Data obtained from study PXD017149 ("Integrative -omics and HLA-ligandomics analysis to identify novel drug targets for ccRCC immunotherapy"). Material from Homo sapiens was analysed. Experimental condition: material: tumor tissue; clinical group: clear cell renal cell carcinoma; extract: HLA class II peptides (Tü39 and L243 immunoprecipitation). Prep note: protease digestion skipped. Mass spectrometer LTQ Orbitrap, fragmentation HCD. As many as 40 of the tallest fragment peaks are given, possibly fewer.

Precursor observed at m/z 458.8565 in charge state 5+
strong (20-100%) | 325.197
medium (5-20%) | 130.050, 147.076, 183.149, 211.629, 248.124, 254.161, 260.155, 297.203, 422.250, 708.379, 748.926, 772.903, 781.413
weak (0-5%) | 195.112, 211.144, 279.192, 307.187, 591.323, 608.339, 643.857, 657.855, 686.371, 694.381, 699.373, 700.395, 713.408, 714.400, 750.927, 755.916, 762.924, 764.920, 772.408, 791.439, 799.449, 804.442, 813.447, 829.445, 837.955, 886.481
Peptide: RPAPPPISGGGYRARPAKAAATQ - good, 90%
Modifications: none; Monoisotopic mass: 2289.2454 Da; Error: +0.3 ppm; Explained intensity: 81%; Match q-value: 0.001; From protein: Fibrinogen beta chain (FGB, P02675); Observed mass: 2289.246 Da; Order not shown by the fragments: R1-P2, S8-A21
Annotation: y1-NH3 (130.050), y1 (147.076), internal PI-CO (183.149), internal PP (195.112), internal PI (211.144), b4++ (211.629), y2 (248.124), b2 (254.161), b5++ (260.155), a3 (297.203), b3-H2O (307.187), b3 (325.197), b4 (422.250), y18+++ (591.323), y12-NH3++ (643.857), y16-H2O++ (772.408), y16-NH3++ (772.903), y16++ (781.413), b8-NH3 (799.449), y17-NH3++ (829.445), y17++ (837.955), y18++ (886.481)